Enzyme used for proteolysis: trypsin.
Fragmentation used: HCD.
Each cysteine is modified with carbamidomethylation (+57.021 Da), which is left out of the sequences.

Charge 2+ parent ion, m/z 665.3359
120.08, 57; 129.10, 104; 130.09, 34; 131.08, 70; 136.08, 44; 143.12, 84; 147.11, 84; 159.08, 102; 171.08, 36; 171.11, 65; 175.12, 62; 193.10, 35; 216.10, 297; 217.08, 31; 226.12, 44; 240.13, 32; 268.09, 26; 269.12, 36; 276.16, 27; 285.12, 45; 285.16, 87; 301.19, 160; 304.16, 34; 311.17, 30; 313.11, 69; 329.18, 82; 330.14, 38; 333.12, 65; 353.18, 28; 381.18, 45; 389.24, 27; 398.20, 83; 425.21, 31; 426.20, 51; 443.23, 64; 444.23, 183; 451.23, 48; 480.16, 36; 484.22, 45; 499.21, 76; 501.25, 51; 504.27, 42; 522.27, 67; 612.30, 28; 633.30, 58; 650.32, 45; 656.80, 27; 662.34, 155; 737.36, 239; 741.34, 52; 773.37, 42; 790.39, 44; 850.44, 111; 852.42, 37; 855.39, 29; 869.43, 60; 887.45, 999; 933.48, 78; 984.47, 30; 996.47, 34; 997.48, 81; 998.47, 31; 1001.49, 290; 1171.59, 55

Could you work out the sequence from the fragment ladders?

Neutral mass 1328.657 Da (precursor m/z 665.3359, 2+).

From the C-terminus, the y series, with water plus one proton (19.018) as its origin:
y1 147.11: +128.09 = K
y2 276.16: +129.05 = E
y3 389.24: +113.08 = L/I
y4 504.27: +115.03 = D
y6 662.34: +158.07 = a gap, perhaps A + S, or G + T
y7 790.39: +128.05 = Q
y8 887.45: +97.06 = P
y9 1001.49: +114.04 = N
y11 1171.59: +170.10 = a gap, perhaps A + V, or G + L/I
Remaining mass between the last y ion and MH+: 158.07 = a gap, perhaps A + S, or G + T

Stepping through the b ions from the N-terminus, beginning from a proton (1.007):
b2 159.08: +158.07 = a gap, perhaps A + S, or G + T
b3 216.10: +57.02 = G
b4 329.18: +113.08 = L/I
b5 443.23: +114.05 = N

Reading, N- to C-terminus: {158.07}GLNPQ{158.07}DLEK (unresolved stretches are given as masses). Leu and Ile weigh the same, so both are written L.

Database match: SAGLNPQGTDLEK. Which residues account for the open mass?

The gap of 158.07 is SA, calculated 158.069.
The gap of 158.07 is GT, calculated 158.069.
The peptide's calculated mass is 1328.657 Da.

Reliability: 99%
Annotated peaks:
129.10,y1-H2O
130.09,y1-NH3
131.08,a2
143.12,GL-CO internal
147.11,y1
159.08,b2
171.11,GL internal
216.10,b3
217.08,TD internal
226.12,PQ internal
276.16,y2
285.16,GLN internal
301.19,a4
311.17,b4-H2O
329.18,b4
389.24,y3
425.21,b5-H2O
426.20,b5-NH3
443.23,b5
444.23,y8(2+)
499.21,PQGTD internal
501.25,y9(2+)
504.27,y4
522.27,b6-H2O
612.30,PQGTDL internal
650.32,b7-H2O
662.34,y6
773.37,y7-NH3
790.39,y7
869.43,y8-H2O
887.45,y8
984.47,y9-NH3
1001.49,y9
1171.59,y11
Probably co-isolated: M(ox)GQM(ox)ISQAFER/2 at m/z 665.30, with y1 175.12, y2 304.16, b3 333.12, y3 451.23, b4 480.16, y6 737.36, y7 850.44, y8 997.48